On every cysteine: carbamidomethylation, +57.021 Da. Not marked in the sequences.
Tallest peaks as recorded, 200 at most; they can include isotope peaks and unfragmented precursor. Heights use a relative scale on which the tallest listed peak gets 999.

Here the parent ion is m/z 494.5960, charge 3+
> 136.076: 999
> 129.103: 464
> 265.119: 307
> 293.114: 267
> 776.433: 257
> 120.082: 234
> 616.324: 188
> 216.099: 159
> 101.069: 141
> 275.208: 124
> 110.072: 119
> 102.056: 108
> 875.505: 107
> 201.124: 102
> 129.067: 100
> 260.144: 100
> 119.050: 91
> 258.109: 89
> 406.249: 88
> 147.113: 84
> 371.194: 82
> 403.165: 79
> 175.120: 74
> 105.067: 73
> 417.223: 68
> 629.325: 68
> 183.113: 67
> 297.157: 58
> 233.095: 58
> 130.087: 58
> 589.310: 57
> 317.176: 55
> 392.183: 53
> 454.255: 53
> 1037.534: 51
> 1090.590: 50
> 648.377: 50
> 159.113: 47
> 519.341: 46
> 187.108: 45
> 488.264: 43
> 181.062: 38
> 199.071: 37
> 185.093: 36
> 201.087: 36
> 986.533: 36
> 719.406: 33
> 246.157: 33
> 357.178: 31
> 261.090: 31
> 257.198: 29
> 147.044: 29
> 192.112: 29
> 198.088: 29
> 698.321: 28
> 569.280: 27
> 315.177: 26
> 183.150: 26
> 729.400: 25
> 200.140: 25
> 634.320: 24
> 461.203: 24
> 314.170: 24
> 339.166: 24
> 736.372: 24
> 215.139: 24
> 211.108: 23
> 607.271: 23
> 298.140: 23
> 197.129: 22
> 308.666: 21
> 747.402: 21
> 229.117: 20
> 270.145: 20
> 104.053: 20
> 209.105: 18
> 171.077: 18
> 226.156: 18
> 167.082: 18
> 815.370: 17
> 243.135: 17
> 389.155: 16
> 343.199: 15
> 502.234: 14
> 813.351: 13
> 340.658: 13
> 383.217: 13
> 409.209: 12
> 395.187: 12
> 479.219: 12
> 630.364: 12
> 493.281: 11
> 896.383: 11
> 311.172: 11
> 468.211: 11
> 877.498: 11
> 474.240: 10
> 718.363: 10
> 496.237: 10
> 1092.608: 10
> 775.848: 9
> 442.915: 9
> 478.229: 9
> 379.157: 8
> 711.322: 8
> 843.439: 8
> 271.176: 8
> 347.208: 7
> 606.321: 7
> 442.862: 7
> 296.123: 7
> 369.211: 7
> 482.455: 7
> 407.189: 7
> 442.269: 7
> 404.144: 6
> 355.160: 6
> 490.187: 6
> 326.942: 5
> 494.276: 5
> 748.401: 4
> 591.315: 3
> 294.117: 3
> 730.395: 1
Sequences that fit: {"YEVSQVGAEIMKK": "99%"}
Mods: none
Mass error: +4.5 ppm
Bond coverage: 11 of 12
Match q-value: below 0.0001
Protein: Glutathione hydrolase proenzyme (ggt, A0A0B7GPJ9)
Measured neutral mass: 1480.766 Da
Explained peaks:
| m/z | ion |
|---|---|
| 136.08 | imm(Y) |
| 129.10 | y1-H2O |
| 265.12 | a2 |
| 293.11 | b2 |
| 776.43 | y7 |
| 216.10 | int. SQ |
| 275.21 | y2 |
| 102.06 | imm(E) |
| 875.51 | y8 |
| 201.12 | int. EV-CO |
| 129.07 | int. GA |
| 260.14 | int. MK |
| 258.11 | int. GAE |
| 406.25 | y3 |
| 147.11 | y1 |
| 371.19 | int. GAEI |
| 130.09 | y1-NH3 |
| 392.18 | b3 |
| 1090.59 | y10 |
| 648.38 | y5 |
| 159.11 | int. VS-CO |
| 519.34 | y4 |
| 187.11 | int. VS |
| 201.09 | int. AE |
| 986.53 | y9-NH3 |
| 719.41 | y6 |
| 357.18 | int. VGAE |
| 257.20 | y2-H2O |
| 198.09 | int. SQ-H2O |
| 461.20 | b4-H2O |
| 314.17 | int. AEI |
| 215.14 | int. EI-CO |
| 211.11 | int. EV-H2O |
| 607.27 | b5 |
| 229.12 | int. EV |
| 104.05 | imm(M) |
| 243.14 | int. EI |
| 479.22 | b4 |
| 630.36 | y5-H2O |
| 294.12 | b2 M+1 |
Probable second peptide in the scan: KAASEFLFTAGGQR (3+), giving y1 175.12, b2 200.14, b3 271.18, y4 417.22, y6 589.31, b6 634.32, y7 736.37, b7 747.40

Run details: Experimental condition: material: cell pellet. Proteins were subjected to digestion with trypsin. Measurements were performed with Q Exactive as the instrument.